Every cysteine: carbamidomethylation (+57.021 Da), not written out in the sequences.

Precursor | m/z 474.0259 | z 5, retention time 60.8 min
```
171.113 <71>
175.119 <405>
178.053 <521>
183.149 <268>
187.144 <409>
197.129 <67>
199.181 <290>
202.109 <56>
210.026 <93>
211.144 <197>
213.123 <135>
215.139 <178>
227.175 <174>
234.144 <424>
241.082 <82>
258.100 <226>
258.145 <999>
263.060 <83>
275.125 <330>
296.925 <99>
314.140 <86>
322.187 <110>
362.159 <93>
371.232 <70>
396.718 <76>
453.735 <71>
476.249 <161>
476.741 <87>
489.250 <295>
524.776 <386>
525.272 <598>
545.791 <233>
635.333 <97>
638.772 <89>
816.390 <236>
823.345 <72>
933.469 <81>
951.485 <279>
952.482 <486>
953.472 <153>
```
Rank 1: HHSPDRDSSQEIADRQNAFR
Confidence: 0.90
Not ruled out: none close
Chemical formula: C96H148N36O35
Error: +1.0 ppm
From protein: Uncharacterized protein (LtaPh_1601400, A0A640KCE2)
Species: Leishmania tarentolae
Order not shown by the fragments: P4-E11, D14-R15, Q16-A18
Fragment annotation:
```
171.113 <71> = ?
175.119 <405> = y1
178.053 <521> = ?
183.149 <268> = ?
187.144 <409> = ?
197.129 <67> = ?
199.181 <290> = ?
202.109 <56> = ?
210.026 <93> = ?
211.144 <197> = ?
213.123 <135> = ?
215.139 <178> = ?
227.175 <174> = ?
234.144 <424> = ?
241.082 <82> = ?
258.100 <226> = ?
258.145 <999> = ?
263.060 <83> = ?
275.125 <330> = b2
296.925 <99> = ?
314.140 <86> = ?
322.187 <110> = y2
362.159 <93> = b3
371.232 <70> = ?
396.718 <76> = ?
453.735 <71> = y7++
476.249 <161> = ?
476.741 <87> = ?
489.250 <295> = y8++
524.776 <386> = ?
525.272 <598> = ?
545.791 <233> = y9++
635.333 <97> = y5
638.772 <89> = b11++
816.390 <236> = ?
823.345 <72> = ?
933.469 <81> = ?
951.485 <279> = ?
952.482 <486> = ?
953.472 <153> = ?
```
Likely co-fragmented peptide: SGLLPPSYKQNSK, 3+, precursor 473.59. Ions: y2 234.144, b3 258.145, b4 371.232, y4 476.249, y8 951.485

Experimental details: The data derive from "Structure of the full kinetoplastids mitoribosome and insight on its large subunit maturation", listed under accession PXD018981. The study covers Leishmania tarentolae and Trypanosoma cruzi cruzi. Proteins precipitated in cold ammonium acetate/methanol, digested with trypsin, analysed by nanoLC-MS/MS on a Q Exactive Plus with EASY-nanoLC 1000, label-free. Proteolytic enzyme: trypsin. MS/MS fragmentation: HCD.